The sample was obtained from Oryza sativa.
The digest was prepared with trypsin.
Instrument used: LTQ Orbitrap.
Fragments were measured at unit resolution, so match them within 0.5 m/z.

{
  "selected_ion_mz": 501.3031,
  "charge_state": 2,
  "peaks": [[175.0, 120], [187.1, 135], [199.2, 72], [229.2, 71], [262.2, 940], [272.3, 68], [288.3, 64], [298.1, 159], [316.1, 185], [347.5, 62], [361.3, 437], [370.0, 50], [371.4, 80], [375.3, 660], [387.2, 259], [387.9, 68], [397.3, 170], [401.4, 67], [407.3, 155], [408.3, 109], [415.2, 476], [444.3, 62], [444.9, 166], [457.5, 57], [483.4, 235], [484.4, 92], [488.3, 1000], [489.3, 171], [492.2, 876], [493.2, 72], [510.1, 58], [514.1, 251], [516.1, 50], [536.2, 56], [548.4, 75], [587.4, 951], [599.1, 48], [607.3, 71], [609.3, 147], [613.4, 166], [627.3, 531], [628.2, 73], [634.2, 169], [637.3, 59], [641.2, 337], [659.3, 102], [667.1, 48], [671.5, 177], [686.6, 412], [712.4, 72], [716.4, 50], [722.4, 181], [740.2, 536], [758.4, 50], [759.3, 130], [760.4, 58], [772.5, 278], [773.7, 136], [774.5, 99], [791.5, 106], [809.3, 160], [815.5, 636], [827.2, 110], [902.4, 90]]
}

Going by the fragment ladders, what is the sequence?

With a charge of 2+, the precursor at m/z 501.3031 amounts to 1000.592 Da as a neutral molecule.

y ladder from the C-terminus, baseline water + proton = 19.018:
y2 262.2: +243.2 = a gap consistent with D + K/Q, or E + N, or G + W, or R + S
y3 375.3: +113.1 = L/I
y4 488.3: +113.0 = L/I
y5 587.4: +99.1 = V
y6 686.6: +99.2 = V
y7 815.5: +128.9 = E
y8 902.4: +86.9 = S
From the last y ion to the intact peptide (MH+): 99.2 = V

In the b series, reading runs from the N-terminus and begins at a proton (1.007):
b 187.1: +186.1 = a gap consistent with W, or A + D, or E + G, or S + V
b 316.1: +129.0 = E
b 415.2: +99.1 = V
b 627.3: +212.1 = a gap consistent with D + P, or L/I + V
The whole peptide (MH+ - H2O) lies 356.3 above the last b ion, matching an unread stretch

So far the sequence reads VSEVVLL[gap 243.2], with masses in place of the unread parts. L = Leu or Ile.

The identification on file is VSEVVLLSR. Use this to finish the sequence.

- SR: calculated 243.133, observed 243.2
Its calculated mass is 1000.592 Da, and the precursor gives 1000.592.

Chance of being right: 0.99
Assignments: 488.3 is y4 | 587.4 is y5 | 262.2 is y2 | 492.2 is precursor-H2O 2+ | 375.3 is y3 | 815.5 is y7 | 627.3 is b6 | 415.2 is b4 | 686.6 is y6 | 387.2 is a4 | 316.1 is b3 | 722.4 is b7-H2O | 489.3 is y4 iso1 | 397.3 is b4-H2O | 298.1 is b3-H2O | 609.3 is b6-H2O | 187.1 is b2 | 902.4 is y8 | 628.2 is b6 iso1 | 712.4 is a7 | 288.3 is a3